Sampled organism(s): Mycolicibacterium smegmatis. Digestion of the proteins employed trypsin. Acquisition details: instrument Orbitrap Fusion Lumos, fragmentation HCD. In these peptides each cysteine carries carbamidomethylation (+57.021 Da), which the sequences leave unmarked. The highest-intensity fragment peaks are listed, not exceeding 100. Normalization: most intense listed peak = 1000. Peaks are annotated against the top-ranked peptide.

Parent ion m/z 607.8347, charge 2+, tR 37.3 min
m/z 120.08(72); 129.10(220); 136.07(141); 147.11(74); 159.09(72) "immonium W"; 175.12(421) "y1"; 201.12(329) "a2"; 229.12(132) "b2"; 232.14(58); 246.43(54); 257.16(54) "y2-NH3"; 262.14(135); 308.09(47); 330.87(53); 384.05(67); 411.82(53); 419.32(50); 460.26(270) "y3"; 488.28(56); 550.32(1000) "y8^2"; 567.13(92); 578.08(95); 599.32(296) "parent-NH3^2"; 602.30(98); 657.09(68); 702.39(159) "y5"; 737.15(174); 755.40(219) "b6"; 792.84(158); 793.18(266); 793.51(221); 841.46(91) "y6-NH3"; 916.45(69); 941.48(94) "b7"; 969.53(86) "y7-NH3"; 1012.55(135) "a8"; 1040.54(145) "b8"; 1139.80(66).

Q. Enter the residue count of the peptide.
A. Length: 9 residues.

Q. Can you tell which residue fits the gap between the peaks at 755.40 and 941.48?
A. gap=186.08; residue=tryptophan (W); residue mass=186.08

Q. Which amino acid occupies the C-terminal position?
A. R (arginine).

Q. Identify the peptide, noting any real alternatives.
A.
* DLQRLEWVR (prob. 99%)

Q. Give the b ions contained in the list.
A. b2, b6, b7 and b8.

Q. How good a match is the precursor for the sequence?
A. Compared with the calculated m/z (607.8357), the error amounts to -1.6 ppm.

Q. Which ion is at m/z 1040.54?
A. Ion: b8. m/z: 1040.54. Corresponds to the first 8 residues (DLQRLEWV), charge 1+.

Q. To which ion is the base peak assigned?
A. It is y8^2 at m/z 550.32: the last 8 residues (LQRLEWVR), charge 2+.